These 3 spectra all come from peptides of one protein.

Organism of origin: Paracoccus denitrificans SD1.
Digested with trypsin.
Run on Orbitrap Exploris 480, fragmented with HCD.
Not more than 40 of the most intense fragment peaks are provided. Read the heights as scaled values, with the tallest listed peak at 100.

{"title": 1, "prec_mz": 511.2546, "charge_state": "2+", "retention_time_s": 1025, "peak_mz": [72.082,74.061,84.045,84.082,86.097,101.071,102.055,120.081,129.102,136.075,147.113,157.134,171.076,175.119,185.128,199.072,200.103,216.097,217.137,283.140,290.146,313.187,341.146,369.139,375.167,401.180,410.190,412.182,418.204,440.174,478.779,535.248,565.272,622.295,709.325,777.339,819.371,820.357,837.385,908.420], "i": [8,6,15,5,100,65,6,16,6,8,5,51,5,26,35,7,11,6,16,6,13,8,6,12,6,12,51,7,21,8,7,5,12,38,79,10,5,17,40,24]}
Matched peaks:
- 84.045: imm Q-NH3
- 86.097: imm L/I
- 101.071: imm Q
- 120.081: imm F
- 157.134: a2+
- 175.119: y1+
- 185.128: b2+
- 200.103: internal AQ
- 216.097: internal QS
- 283.140: y4++
- 290.146: y2+
- 313.187: b3+
- 401.180: y3-NH3+
- 410.190: y7-H2O++
- 418.204: y3+
- 565.272: y4+
- 622.295: y5+
- 709.325: y6+
- 819.371: y7-H2O+
- 820.357: y7-NH3+
- 837.385: y7+
- 908.420: y8+
Rank 1: LAQSGFQDR
Confidence in the match: high

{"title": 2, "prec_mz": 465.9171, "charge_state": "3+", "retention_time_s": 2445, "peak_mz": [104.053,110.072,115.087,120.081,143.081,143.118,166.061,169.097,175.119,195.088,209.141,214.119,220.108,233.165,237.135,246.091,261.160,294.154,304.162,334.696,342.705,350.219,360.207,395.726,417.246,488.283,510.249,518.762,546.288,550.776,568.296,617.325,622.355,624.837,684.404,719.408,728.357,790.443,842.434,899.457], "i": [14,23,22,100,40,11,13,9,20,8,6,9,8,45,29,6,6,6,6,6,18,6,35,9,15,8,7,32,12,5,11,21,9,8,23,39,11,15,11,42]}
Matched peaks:
- 110.072: imm H
- 120.081: imm F
- 175.119: y1+
- 195.088: internal HG
- 209.141: internal VH-CO
- 233.165: a2+
- 237.135: internal VH
- 261.160: b2+
- 294.154: internal VHG
- 304.162: y2+
- 350.219: internal IVH
- 417.246: y3+
- 510.249: y9-NH3++
- 518.762: y9++
- 546.288: y4+
- 568.296: y10++
- 617.325: y5+
- 624.837: y11++
- 728.357: y6-NH3+
- 842.434: y7+
- 899.457: y8+
Rank 1: FIVHGPQAELER
Confidence in the match: high

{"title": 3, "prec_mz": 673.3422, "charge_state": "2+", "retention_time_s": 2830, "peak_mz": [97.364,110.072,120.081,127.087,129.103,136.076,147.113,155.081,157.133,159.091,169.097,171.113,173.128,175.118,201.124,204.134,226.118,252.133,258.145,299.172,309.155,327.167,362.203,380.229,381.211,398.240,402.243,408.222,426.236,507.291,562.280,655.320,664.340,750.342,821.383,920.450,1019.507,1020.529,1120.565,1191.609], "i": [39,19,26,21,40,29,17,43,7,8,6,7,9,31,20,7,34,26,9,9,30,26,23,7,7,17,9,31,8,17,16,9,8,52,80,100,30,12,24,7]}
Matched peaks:
- 127.087: a2+
- 129.103: y1-H2O+
- 147.113: y1+
- 155.081: b2+
- 169.097: internal PA
- 171.113: internal VA
- 173.128: internal TV-CO
- 201.124: internal TV
- 204.134: y2+
- 226.118: b3+
- 258.145: y3-NH3+
- 299.172: a4+
- 309.155: b4-H2O+
- 327.167: b4+
- 362.203: y4+
- 398.240: a5+
- 408.222: b5-H2O+
- 426.236: b5+
- 507.291: b6-H2O+
- 562.280: y6+
- 664.340: p-H2O++
- 750.342: y8+
- 821.383: y9+
- 920.450: y10+
- 1019.507: y11+
- 1120.565: y12+
- 1191.609: y13+
Rank 1: GPATVVAGMAESAGK
Confidence in the match: high

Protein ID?
Phosphate acyltransferase (plsX, A1B363).

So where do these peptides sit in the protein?
GPATVVAGMAESAGK (31-45), FIVHGPQAELER (51-62), LAQSGFQDR (338-346).

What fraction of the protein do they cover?
10% (36 of 370 residues).